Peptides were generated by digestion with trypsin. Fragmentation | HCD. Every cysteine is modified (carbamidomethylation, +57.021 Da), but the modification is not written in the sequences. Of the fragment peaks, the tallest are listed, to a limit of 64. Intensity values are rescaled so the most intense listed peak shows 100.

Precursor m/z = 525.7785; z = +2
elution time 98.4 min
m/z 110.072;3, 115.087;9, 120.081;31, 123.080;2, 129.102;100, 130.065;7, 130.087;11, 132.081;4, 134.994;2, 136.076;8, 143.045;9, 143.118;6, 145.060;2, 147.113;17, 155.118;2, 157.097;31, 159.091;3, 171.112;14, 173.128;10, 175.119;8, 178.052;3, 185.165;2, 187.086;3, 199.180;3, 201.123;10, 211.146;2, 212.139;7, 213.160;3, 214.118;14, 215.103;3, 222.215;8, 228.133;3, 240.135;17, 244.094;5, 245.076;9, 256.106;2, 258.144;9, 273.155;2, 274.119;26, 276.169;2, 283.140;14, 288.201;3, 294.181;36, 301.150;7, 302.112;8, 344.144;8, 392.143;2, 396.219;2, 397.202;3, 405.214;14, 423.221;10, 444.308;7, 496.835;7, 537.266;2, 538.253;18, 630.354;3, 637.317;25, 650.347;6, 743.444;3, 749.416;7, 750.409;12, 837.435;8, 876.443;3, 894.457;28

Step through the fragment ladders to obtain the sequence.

The precursor is at m/z 525.7785, its charge is 2+, and its neutral mass is 1049.542 Da.

y ions in order from the C-terminus, measured from water plus a proton (19.018):
y1 147.113: +128.095 = K
y2 294.181: +147.068 = F
y3 423.221: +129.040 = E
y4 538.253: +115.032 = D
y5 637.317: +99.064 = V
y6 750.409: +113.092 = L/I
y7 837.435: +87.026 = S
y8 894.457: +57.022 = G
From the last y ion up to MH+: 156.09 = maybe R, or G + V; order not shown

b series, read from the N-terminus, beginning at a proton (1.007):
b 157.097: +156.090 = maybe R, or G + V; order not shown
b 214.118: +57.021 = G
b 301.150: +87.032 = S

So far the sequence reads {156.090}GSLVDEFK, with masses in place of the unread parts. Each L may be isoleucine.

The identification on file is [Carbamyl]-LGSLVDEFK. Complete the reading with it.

Gap 156.090 -> [Carbamyl]-L (156.090)
Whole peptide: calculated 1049.539 Da, measured 1049.542.

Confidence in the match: high
Assigned peaks:
- y1, 147.113
- y2, 294.181
- y3, 423.221
- y4, 538.253
- y5, 637.317
- y6, 750.409
- y7, 837.435
- y8, 894.457
- b1, 157.097
- b2, 214.118
- b3, 301.150
- y1-NH3, 130.087
- y2-H2O, 276.169
- y3-H2O, 405.214
- y8-H2O, 876.443
- b3-H2O, 283.140
- b4-H2O, 396.219
- a1, 129.102
- a3, 273.155
- GS internal, 145.060
- SL-CO internal, 173.128
- LV-CO internal, 185.165
- SL internal, 201.123
- LV internal, 213.160
- VD internal, 215.103
- GSL-H2O internal, 240.135
- DE internal, 245.076
- GSL internal, 258.144
- VDE internal, 344.144
- DEF internal, 392.143
- immonium F, 120.081